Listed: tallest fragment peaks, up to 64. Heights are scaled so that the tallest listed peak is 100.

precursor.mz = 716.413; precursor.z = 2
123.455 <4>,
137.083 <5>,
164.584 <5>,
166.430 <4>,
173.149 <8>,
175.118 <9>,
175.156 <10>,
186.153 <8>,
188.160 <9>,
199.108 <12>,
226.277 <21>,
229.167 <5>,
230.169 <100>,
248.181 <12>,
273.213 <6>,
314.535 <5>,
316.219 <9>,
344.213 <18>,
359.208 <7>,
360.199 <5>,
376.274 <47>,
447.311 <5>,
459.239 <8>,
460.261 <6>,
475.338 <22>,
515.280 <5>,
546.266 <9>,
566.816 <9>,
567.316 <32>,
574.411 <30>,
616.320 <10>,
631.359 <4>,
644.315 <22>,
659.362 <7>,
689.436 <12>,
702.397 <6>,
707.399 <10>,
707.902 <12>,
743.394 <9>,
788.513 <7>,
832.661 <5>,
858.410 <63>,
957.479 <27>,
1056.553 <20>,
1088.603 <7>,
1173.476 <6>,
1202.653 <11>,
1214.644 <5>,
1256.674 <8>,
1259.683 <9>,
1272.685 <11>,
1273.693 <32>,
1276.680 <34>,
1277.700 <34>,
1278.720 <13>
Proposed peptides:
* (tmt)-NGGGEVDVVK(tmt) (high)
Chemical formula: C56[13C]8H108N14[15N]2O20; Monoisotopic mass: 1430.8135 Da; Observed mass: 1430.811 Da; Order taken from the database: none
Fragment assignments:
123.455 <4> none,
137.083 <5> none,
164.584 <5> none,
166.430 <4> none,
173.149 <8> none,
175.118 <9> none,
175.156 <10> none,
186.153 <8> none,
188.160 <9> none,
199.108 <12> none,
226.277 <21> none,
229.167 <5> none,
230.169 <100> tag ion,
248.181 <12> none,
273.213 <6> none,
314.535 <5> none,
316.219 <9> a1,
344.213 <18> b1,
359.208 <7> none,
360.199 <5> none,
376.274 <47> y1,
447.311 <5> none,
459.239 <8> none,
460.261 <6> none,
475.338 <22> y2,
515.280 <5> b4,
546.266 <9> none,
566.816 <9> none,
567.316 <32> none,
574.411 <30> y3,
616.320 <10> a5,
631.359 <4> none,
644.315 <22> b5,
659.362 <7> none,
689.436 <12> y4,
702.397 <6> none,
707.399 <10> p-H2O^2+,
707.902 <12> p-NH3^2+,
743.394 <9> b6,
788.513 <7> y5,
832.661 <5> none,
858.410 <63> b7,
957.479 <27> b8,
1056.553 <20> b9,
1088.603 <7> y9,
1173.476 <6> none,
1202.653 <11> none,
1214.644 <5> none,
1256.674 <8> none,
1259.683 <9> none,
1272.685 <11> none,
1273.693 <32> none,
1276.680 <34> none,
1277.700 <34> none,
1278.720 <13> none

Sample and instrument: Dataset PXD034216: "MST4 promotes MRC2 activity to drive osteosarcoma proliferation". The specimen is from Homo sapiens. Conditions of this sample: strain: SaOS-2; material: osteosarcoma cells; tmt mix: MST4 overexpression and empty vector control, three replicates each. The peptides result from digestion with trypsin. Instrument: Orbitrap Fusion, HCD.